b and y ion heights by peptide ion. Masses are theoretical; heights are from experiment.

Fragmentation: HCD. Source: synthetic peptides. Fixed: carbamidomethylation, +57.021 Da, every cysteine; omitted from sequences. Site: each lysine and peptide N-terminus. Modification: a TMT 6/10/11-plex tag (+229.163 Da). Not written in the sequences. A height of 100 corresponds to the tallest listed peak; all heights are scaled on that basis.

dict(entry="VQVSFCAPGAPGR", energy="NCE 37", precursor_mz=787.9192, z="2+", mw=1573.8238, mz=[175.12,313.17,329.19,329.24,393.19,400.23,457.30,554.30,556.37,625.34,643.40,785.37,790.47,932.44,950.50,1019.47,1021.53,1118.54,1175.61,1246.60], intensity=[100,6,33,68,4,7,71,42,34,18,28,13,15,15,36,44,32,31,9,47], label=["y1","y7++","y3","b1","y8++","y4","b2","y6","b3","y7","b4","y8","b5","y9","b6","y10","b7","y11","b9","y12"])

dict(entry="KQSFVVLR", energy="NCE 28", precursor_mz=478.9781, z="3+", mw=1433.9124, mz=[175.12,288.20,294.22,358.25,387.27,401.76,424.75,475.30,486.34,524.83,574.37,587.43,630.91,633.41,720.44], intensity=[71,2,19,13,3,16,4,22,5,64,100,1,54,5,5], label=["y1","y2","b1++","b2++","y3","b3++","y7++","b4++","y4","b5++","b6++","b1","b7++","y5","y6"])

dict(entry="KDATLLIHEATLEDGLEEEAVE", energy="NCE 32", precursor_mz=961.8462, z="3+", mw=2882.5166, mz=[148.06,247.13,318.17,351.73,494.32,550.86,587.43,607.40,675.93,702.46,740.45,775.97,826.49,874.54,883.03,947.56,1005.07,1033.58,1090.12,1100.71,1154.64,1213.79,1219.16,1283.69,1319.20], intensity=[59,89,15,22,26,63,15,74,56,19,81,93,70,67,33,70,67,100,74,19,63,44,19,19,15], label=["y1","y2","y3","b2++","b5++","b6++","b1","b7++","b8++","b2","b9++","b10++","b11++","b4","b12++","b13++","b14++","b15++","b16++","b6","b17++","b7","b18++","b19++","b20++"])

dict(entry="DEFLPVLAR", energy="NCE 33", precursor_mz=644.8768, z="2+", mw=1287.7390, mz=[175.12,246.16,345.20,474.24,555.36,621.31,734.39,815.51,831.45,930.51,944.56,1043.60,1114.63], intensity=[73,9,63,29,33,34,100,22,9,48,65,20,24], label=["y1","y2","b1","b2","y5","b3","b4","y7","b5","b6","y8","b7","b8"])

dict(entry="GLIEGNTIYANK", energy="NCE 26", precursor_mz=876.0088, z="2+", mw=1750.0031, mz=[287.19,376.28,400.28,490.32,513.36,561.36,642.40,699.42,724.42,813.47,837.50,914.51,938.55,1027.60,1052.59,1109.62,1190.66,1238.66,1261.70,1351.74,1375.74,1464.83], intensity=[18,50,65,48,88,59,100,14,89,29,34,42,24,63,15,81,37,67,28,36,18,6], label=["b1","y1","b2","y2","b3","y3","b4","b5","y4","b6","y5","b7","y6","b8","y7","y8","b9","y9","b10","y10","b11","y11"])

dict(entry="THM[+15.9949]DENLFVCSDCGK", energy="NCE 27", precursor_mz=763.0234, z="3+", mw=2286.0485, mz=[297.17,365.67,376.28,430.19,433.30,468.28,478.21,487.22,527.75,543.76,593.33,601.28,615.31,617.29,657.82,666.83,708.35,730.34,746.84,795.39,847.87,859.38,955.42,956.40,973.42,1054.49,1086.51,1201.55,1233.58,1332.65], intensity=[2,2,5,4,16,2,16,53,4,100,19,2,1,42,1,13,17,2,3,25,2,2,36,11,3,15,7,5,5,5], label=["y3++","b4++","y1","b5++","y2","b2","y6++","b6++","y7++","b7++","y3","y8++","b3","b8++","y9++","b9++","y4","b4","b10++","y5","b12++","b5","y6","b14++","b6","y7","b7","y8","b8","b9"])

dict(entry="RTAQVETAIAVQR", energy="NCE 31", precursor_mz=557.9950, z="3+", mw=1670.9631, mz=[175.12,457.77,473.28,508.29,543.81,586.37,600.35,635.87,758.45], intensity=[67,100,67,33,100,33,67,67,33], label=["y1","b6++","y4","b7++","b8++","y5","b9++","b10++","y7"])

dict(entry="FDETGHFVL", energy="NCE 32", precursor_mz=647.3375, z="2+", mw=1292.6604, mz=[231.17,377.24,458.72,459.22,492.27,532.26,581.79,621.31,722.36,779.38,916.44,917.44], intensity=[2,2,100,51,3,39,11,3,3,27,8,4], label=["y2","b1","b6++","y8++","b2","b7++","b8++","b3","b4","b5","b6","y8"])

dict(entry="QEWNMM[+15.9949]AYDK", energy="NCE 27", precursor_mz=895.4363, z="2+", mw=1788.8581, mz=[358.23,376.28,487.27,491.30,654.37,673.35,725.40,787.39,872.44,918.43,1003.48,1065.47,1117.52,1136.51,1303.60,1414.60,1432.64], intensity=[25,100,35,15,10,13,11,13,7,11,6,5,5,3,5,15,5], label=["b1","y1","b2","y2","y3","b3","y4","b4","y5","b5","y6","b6","y7","b7","y8","b9","y9"])

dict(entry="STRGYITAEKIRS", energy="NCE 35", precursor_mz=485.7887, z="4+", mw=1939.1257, mz=[287.68,366.75,454.26,466.79,504.79,508.30,517.31,522.64,540.31,560.33,573.86,574.35,604.83,655.39,683.90], intensity=[30,20,10,30,20,10,100,90,20,50,40,20,20,10,30], label=["b3++","y4++","b6++","y6++","b7++","y11+++","y7++","b10+++","b8++","b11+++","y8++","b3","b9++","y9++","y10++"])